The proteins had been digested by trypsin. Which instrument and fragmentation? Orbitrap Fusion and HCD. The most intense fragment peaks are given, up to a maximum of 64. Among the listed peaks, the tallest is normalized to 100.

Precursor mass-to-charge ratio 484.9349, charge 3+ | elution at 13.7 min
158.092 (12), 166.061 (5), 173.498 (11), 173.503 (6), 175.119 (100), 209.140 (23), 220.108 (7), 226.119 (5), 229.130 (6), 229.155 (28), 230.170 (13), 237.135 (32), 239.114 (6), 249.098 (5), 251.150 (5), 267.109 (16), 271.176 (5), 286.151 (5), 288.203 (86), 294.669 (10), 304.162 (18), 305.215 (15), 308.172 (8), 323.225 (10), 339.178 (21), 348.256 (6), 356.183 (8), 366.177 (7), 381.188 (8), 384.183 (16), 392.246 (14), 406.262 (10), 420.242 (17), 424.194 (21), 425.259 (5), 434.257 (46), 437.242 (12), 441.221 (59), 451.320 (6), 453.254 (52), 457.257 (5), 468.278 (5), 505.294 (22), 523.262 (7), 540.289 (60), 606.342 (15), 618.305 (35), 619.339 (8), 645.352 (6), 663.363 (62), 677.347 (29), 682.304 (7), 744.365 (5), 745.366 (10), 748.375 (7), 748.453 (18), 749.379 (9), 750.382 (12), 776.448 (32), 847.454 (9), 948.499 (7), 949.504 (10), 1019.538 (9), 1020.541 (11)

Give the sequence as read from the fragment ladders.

Given a precursor m/z of 484.9349 and a charge of 3+, the neutral mass equals 1451.783 Da.

y ladder as read from the C-terminus, with water plus a proton (19.018) as the base:
y1 175.119: +156.101 = R
y2 304.162: +129.043 = E
y3 441.221: +137.059 = H
y4 540.289: +99.068 = V
y5 677.347: +137.058 = H
y7 847.454: +170.107 = tentatively A + V, or G + L/I, order unknown
y8 948.499: +101.045 = T
y9 1019.538: +71.039 = A
From the final y ion to the full peptide (MH+): 433.25 = E with the terminal +304.21

b series, N-terminal residue first, counted from a proton (1.007):
b1 434.257: +433.250 = E with the terminal +304.21
b2 505.294: +71.037 = A
b3 606.342: +101.048 = T
b4 663.363: +57.021 = G
b5 776.448: +113.085 = L/I

With a calculated mass of 1451.781 Da, [+304.2071]-EATGLHVHER is the matched peptide. Note that the steps do not separate L from I.

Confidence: confident
Peak identities: [(175.12, "y1"), (304.16, "y2"), (441.22, "y3"), (540.29, "y4"), (677.35, "y5"), (339.18, "y5 2+"), (847.45, "y7"), (948.50, "y8"), (1019.54, "y9"), (434.26, "b1"), (505.29, "b2"), (606.34, "b3"), (663.36, "b4"), (776.45, "b5"), (457.26, "b6 2+"), (158.09, "y1-NH3"), (286.15, "y2-H2O"), (424.19, "y3-NH3"), (523.26, "y4-NH3"), (645.35, "b4-H2O"), (406.26, "a1"), (748.45, "a5"), (209.14, "int. HV-CO"), (237.14, "int. HV"), (239.11, "int. HE-CO"), (249.10, "int. HE-H2O"), (251.15, "int. LH"), (267.11, "int. HE"), (308.17, "int. GLH"), (366.18, "int. VHE"), (305.22, "intact tag"), (1020.54, "y9 iso1")]